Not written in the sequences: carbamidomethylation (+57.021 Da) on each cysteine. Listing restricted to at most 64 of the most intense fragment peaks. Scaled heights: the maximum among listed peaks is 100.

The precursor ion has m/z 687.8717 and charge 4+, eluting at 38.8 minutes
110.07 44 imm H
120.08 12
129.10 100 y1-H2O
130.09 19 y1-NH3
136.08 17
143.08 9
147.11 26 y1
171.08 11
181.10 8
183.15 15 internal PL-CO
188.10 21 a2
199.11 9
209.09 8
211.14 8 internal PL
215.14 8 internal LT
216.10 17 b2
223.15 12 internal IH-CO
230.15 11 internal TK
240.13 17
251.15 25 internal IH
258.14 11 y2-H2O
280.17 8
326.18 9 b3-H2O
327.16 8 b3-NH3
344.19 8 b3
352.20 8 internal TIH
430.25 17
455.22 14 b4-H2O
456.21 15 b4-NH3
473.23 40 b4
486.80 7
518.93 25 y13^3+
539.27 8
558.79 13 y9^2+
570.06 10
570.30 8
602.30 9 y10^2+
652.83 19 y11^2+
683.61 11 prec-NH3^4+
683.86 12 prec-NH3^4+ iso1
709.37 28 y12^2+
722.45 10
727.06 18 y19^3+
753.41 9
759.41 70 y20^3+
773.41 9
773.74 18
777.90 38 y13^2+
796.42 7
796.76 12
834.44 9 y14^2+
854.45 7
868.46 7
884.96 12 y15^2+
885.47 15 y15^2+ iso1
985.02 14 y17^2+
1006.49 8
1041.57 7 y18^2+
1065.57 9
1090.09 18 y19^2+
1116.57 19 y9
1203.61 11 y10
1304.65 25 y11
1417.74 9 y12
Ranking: {"NTKEPPLSLTIHLTSPVVREEMEK": "99%"}
PTMs: none; Monoisotopic mass: 2747.4528 Da; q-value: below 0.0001; Source protein: Interleukin enhancer-binding factor 3 (ILF3, Q12906); Protein's organism: Homo sapiens; Order not shown by the fragments: N1-T2, S8-L9, P16-E23

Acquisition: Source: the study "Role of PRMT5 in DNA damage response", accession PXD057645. The sample was obtained from Homo sapiens. Recorded for this sample: treatment: untreated. Proteins were cut into peptides with trypsin. Note that the data were acquired on Orbitrap Exploris 240 with HCD fragmentation.